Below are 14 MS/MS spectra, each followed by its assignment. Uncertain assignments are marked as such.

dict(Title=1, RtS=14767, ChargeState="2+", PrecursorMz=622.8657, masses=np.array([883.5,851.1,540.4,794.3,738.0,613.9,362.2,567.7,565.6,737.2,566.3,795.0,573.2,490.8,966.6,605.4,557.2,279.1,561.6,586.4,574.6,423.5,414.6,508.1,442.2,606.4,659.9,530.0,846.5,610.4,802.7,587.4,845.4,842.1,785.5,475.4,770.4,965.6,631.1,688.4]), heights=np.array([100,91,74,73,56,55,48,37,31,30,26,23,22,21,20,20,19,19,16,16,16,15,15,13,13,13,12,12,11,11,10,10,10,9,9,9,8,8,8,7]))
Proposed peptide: (tmt)-APLVC(cam)LPVF
Match probability: 60%
Peak labels: y3 362.2, y4 475.4, b4 610.4, precursor-H2O 2+ 613.9, b5 770.4, b6 883.5

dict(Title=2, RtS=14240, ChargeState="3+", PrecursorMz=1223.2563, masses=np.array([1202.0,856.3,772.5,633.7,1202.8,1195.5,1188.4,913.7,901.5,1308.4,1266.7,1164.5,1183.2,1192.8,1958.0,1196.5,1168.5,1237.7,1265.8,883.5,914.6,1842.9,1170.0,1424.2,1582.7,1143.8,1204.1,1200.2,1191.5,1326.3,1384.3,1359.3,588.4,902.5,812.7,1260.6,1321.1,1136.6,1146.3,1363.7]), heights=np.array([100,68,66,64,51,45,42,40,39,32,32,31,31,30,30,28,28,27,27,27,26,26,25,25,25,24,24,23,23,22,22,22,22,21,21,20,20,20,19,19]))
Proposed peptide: (tmt)-NPANYFAEVEQMAFDPSNM(ox)PPGIEPSPDK(tmt) selected as M+1
Match probability: 45%
Could also be: (tmt)-NPANYFAEVEQMAFDPSN(deam)M(ox)PPGIEPSPDK(tmt) [15%]; (tmt)-NPANYFAEVEQ(deam)MAFDPSNM(ox)PPGIEPSPDK(tmt) [10%]; (tmt)-N(deam)PANYFAEVEQMAFDPSNM(ox)PPGIEPSPDK(tmt) [5%]
A deamidated peptide is hard to tell from a heavier isotope of the unmodified one.
Peak labels, assuming the first: y3 588.4, y10 2+ 633.7, y5 772.5, b12 2+ 812.7, y14 2+ 856.3, y6-H2O 883.5, y6 901.5, y6 13C 902.5, y15 2+ 913.7, b8 1136.6, y9 1168.5, b19-H2O 2+ 1192.8, b19 2+ 1202.0, y10 1265.8

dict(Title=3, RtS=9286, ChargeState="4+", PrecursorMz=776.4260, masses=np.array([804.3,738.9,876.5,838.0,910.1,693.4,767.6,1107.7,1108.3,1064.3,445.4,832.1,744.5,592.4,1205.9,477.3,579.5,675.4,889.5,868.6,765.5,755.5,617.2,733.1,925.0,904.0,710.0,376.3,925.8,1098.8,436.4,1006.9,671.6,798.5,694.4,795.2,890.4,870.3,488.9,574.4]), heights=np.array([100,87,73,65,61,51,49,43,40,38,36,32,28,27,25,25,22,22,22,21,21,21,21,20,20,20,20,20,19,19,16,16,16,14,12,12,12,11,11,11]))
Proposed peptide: (tmt)-HIEN(deam)GQGDK(tmt)IAIIYDSPVTDTK(tmt)
Match probability: 70%
Peak labels: y1 376.3, y6 2+ 445.4, y2 477.3, y7 2+ 488.9, y3-H2O 574.4, b12 3+ 579.5, y3 592.4, b13 3+ 617.2, b14 3+ 671.6, y4 693.4, y4 13C 694.4, b15 3+ 710.0, b16 3+ 738.9, b18 3+ 804.3, y19 3+ or b19-H2O 3+ 832.1, b19 3+ 838.0, b12 2+ 868.6, b20 3+ 876.5, y6 889.5, y6 13C 890.4, b21 3+ 910.1, b13 2+ 925.0, b14 2+ 1006.9, b15 2+ 1064.3, b16-H2O 2+ 1098.8, b16 2+ 1107.7, b18 2+ 1205.9

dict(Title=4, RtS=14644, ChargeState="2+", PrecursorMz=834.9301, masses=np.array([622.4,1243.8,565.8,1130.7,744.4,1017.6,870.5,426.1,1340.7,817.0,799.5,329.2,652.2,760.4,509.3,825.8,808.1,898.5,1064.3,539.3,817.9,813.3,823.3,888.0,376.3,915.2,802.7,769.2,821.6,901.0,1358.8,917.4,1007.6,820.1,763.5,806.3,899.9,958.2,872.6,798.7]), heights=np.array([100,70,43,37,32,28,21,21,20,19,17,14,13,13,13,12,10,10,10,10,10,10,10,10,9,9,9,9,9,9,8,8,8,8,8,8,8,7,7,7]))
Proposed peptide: (tmt)-VPSDELFLIDEY
Match probability: 99%
Molecular formula: C75[13C]4H118N13[15N]O25
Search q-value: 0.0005
Peak labels: b1 329.2, y3 426.1, y4 539.3, y5 652.2, y6 799.5, precursor-H2O 2+ 825.8, b6 870.5, b7 1017.6, b8 1130.7, b9 1243.8, y11 1340.7, b10 1358.8

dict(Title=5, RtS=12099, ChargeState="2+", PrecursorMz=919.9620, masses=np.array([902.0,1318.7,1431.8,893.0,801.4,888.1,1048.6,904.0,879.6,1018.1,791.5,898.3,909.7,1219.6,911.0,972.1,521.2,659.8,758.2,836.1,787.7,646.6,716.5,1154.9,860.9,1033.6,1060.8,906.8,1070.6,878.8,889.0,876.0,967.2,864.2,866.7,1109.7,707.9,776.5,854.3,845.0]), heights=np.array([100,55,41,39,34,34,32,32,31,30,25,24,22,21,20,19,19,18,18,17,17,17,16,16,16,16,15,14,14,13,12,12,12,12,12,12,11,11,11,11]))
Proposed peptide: (tmt)-SSDLTSDLGNVLTSSN
Match probability: 75%
Peak labels: y5 521.2, y8 791.5, precursor-H2O 2+ 911.0, b8 1048.6, b10 1219.6, b11 1318.7, b12 1431.8

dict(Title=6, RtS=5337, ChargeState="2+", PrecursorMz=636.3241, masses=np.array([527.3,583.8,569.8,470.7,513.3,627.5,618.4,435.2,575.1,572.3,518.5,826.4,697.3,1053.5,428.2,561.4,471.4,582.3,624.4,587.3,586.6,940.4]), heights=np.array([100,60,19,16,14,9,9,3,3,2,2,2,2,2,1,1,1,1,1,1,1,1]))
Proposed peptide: (tmt)-QSHDENLIS
Match probability: 99%
Molecular formula: C50[13C]4H87N14[15N]O20
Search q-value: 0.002
Peak labels: b6 2+ 470.7, b7 2+ 527.3, y5 575.1, b3 582.3, b8 2+ 583.8, precursor-H2O 2+ 627.5, b4 697.3, b5 826.4, b6 940.4, b7 1053.5

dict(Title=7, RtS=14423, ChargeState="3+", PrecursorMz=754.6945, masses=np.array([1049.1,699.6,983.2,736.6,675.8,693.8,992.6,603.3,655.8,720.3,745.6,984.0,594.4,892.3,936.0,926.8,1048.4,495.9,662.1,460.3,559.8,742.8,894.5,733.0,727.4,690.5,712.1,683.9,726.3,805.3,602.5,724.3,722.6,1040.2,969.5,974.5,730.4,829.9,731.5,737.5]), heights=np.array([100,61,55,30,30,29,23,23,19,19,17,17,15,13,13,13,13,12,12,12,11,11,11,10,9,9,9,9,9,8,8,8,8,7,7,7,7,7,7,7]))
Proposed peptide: (tmt)-AVDFQEAQSYADDNSLLF
Match probability: 60%
Peak labels: b9-H2O 2+ 594.4, b9 2+ 603.3, b11 2+ 720.3, y7-H2O 805.3, b14 2+ 892.3, y8 894.5, b15 2+ 936.0, b16 2+ 992.6, b17-H2O 2+ 1040.2, b17 2+ 1049.1

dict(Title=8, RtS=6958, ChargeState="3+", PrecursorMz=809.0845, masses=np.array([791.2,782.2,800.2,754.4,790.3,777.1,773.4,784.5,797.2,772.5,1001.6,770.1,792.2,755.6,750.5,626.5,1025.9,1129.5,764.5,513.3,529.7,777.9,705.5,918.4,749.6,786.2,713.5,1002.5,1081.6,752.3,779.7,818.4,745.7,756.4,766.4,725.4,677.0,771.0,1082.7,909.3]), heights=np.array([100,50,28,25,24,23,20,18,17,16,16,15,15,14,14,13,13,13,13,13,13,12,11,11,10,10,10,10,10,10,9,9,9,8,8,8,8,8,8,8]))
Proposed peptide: (tmt)-TAEEQGGVGASQYYELHK(tmt)
Match probability: 99%
Molecular formula: C101[13C]8H167N25[15N]2O35
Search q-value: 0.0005
Peak labels: y2 513.3, y3 626.5, b13 2+ 754.4, y12-H2O 2+ 782.2, y12 2+ 791.2, y5 918.4, b8 1001.6, b8 13C 1002.5, b17 2+ 1025.9, y6 1081.6, y6 13C 1082.7, b10 1129.5

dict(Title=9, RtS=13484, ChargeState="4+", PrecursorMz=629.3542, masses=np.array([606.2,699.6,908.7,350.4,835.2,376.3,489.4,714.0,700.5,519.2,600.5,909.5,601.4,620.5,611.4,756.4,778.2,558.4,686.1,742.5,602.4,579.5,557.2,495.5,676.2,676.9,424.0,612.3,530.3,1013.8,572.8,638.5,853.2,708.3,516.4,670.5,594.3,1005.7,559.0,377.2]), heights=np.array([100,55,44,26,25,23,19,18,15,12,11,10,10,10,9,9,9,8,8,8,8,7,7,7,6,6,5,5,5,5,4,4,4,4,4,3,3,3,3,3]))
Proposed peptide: (tmt)-YHVEELDPSALANFPLLK(tmt)
Match probability: 99%
Molecular formula: C112[13C]8H186N24[15N]2O32
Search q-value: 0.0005
Peak labels: y4 2+ 350.4, y1 376.3, y1 13C 377.2, y5 2+ 424.0, y2 489.4, y7 2+ 516.4, b2 530.3, b7 2+ 558.4, b3-H2O 611.4, b3-H2O 13C 612.3, b10 2+ 686.1, y4 699.6, b11 2+ 742.5, b12 2+ 778.2, b13 2+ 835.2, b14 2+ 908.7

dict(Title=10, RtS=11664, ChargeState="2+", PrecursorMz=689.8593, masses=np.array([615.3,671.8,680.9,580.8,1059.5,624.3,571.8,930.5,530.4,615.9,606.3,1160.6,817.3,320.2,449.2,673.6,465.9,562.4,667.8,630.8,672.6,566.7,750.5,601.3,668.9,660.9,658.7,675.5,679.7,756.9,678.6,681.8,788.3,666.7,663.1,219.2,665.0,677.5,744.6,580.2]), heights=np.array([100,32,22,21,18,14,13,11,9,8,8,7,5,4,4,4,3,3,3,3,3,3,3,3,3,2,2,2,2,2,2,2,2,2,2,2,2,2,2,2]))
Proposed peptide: (tmt)-TEDELLETSL
Match probability: 99%
Molecular formula: C56[13C]4H100N11[15N]O24
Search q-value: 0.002
Peak labels: y3 320.2, y4 449.2, y5 562.4, y6 675.5, precursor-H2O 2+ 680.9, b5 817.3, b6 930.5, b7 1059.5, b8 1160.6

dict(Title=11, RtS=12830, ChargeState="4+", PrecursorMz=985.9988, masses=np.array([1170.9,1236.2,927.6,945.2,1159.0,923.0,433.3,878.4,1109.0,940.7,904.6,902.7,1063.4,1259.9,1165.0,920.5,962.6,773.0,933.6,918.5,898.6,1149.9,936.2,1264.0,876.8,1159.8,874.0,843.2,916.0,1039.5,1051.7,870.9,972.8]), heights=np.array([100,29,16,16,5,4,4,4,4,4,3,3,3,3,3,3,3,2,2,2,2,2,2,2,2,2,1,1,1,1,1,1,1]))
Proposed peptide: (tmt)-VHPDLC(cam)VIWVDAHTDINTPLTTSSGNLHGQPVAF
Match probability: 60%
Peak labels: y4 433.3, y10 1039.5

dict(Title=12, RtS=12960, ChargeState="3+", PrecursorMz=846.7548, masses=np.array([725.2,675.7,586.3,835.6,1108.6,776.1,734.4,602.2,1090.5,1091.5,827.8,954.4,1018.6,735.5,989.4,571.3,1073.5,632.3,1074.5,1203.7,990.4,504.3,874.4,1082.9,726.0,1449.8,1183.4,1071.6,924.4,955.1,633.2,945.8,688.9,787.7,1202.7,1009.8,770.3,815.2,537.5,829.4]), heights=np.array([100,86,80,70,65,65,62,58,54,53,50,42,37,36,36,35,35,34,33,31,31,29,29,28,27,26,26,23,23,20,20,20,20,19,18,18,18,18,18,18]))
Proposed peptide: (tmt)-LK(succ)YPLEEFVTDNQQEEAR
Match probability: 90%
Molecular formula: C109[13C]4H173N26[15N]O39
Peak labels: y4 504.3, b6 2+ 537.5, b2 571.3, y5 632.3, b8 2+ 675.7, b9 2+ 725.2, b3 734.4, b3 13C 735.5, y7 874.4, b13 2+ 954.4, y8 989.4, b6 or b15-H2O 2+ 1073.5, b15 2+ 1082.9, y9 1090.5, b7 1202.7

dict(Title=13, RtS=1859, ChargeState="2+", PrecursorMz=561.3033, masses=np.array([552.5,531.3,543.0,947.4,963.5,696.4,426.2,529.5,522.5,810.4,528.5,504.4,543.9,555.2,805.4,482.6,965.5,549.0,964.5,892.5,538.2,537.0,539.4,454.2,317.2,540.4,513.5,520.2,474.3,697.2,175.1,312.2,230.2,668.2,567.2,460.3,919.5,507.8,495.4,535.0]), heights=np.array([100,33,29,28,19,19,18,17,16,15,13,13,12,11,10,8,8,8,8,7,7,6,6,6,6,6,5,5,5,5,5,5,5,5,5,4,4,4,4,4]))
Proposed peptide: (tmt)-SHLENHR
Match probability: 99%
Molecular formula: C44[13C]4H77N16[15N]O14
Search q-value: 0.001
Peak labels: y1 175.1, y2 312.2, b1 317.2, y3 or a2 426.2, b2 454.2, b6 2+ 474.3, y4-NH3 538.2, precursor-H2O 2+ 552.5, y4 555.2, b3 567.2, y5 668.2, b4 696.4, y6 805.4, b5 810.4, a6 919.5, b6 947.4

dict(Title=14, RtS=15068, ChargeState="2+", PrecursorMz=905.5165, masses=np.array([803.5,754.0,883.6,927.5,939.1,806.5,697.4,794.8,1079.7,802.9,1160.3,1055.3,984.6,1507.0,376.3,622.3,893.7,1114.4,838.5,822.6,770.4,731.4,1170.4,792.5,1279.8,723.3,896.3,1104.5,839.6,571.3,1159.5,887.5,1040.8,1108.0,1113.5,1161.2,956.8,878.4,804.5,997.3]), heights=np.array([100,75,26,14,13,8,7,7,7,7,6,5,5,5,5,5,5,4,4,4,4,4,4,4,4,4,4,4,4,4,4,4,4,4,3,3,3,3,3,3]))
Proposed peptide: (tmt)-VVNVELPVEANLVW
Match probability: 90%
Molecular formula: C82[13C]4H137N18[15N]O23
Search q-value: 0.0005
Peak labels: y6 731.4, b5 770.4, b6 883.6, y8 927.5, b8 1079.7, b10 1279.8, b12 1507.0

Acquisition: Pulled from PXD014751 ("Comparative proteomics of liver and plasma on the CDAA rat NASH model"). Sample species: Rattus norvegicus. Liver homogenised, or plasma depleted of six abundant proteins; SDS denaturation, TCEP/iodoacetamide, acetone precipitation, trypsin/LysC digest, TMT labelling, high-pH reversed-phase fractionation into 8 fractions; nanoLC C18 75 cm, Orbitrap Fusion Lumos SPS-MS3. Sample details: strain: Han Wistar (RjHan:WI); time: 12 weeks on diet; diet: CDAA and CSAA animals mixed in one TMT plex. Digestion: trypsin. Mass spectrometer: Orbitrap Fusion Lumos. Fragmentation method: CID. Expect fragment mass errors of up to 0.5 m/z.